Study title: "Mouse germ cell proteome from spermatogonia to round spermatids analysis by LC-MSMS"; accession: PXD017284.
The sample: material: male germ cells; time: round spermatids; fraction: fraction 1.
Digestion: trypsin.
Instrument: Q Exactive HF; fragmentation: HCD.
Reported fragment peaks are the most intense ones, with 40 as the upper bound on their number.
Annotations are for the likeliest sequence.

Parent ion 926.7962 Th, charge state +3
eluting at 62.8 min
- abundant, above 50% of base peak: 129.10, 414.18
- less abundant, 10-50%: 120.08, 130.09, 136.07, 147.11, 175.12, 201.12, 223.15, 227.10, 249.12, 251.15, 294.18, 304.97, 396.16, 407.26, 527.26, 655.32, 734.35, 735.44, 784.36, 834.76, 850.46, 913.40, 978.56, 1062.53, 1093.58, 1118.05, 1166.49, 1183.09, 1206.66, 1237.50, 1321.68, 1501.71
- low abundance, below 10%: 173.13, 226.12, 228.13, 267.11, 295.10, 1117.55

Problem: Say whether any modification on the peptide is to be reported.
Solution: Modifications to report: none.

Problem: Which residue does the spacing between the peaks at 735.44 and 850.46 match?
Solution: The gap amounts to 115.02; the matching residue is aspartate (D) at residue mass 115.03.

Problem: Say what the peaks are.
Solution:
147.11 → y1
294.18 → y2
407.26 → y3
735.44 → y6
850.46 → y7
978.56 → y8
1093.58 → y9
1206.66 → y10
1321.68 → y11
1062.53 → y18^2
1183.09 → y20^2
834.76 → y21^3
414.18 → b3
527.26 → b4
655.32 → b5
784.36 → b6
913.40 → b7
129.10 → y1-18
130.09 → y1-17
1117.55 → y19-18^2
1118.05 → y19-17^2
396.16 → b3-18
249.12 → a2
173.13 → int TV-28
201.12 → int TV
223.15 → int HL-28
251.15 → int HL
267.11 → int EH
120.08 → immonium F

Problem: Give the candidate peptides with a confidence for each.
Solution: FEHLQEETVTDKDLDKDSLQLFK (confidence 99%)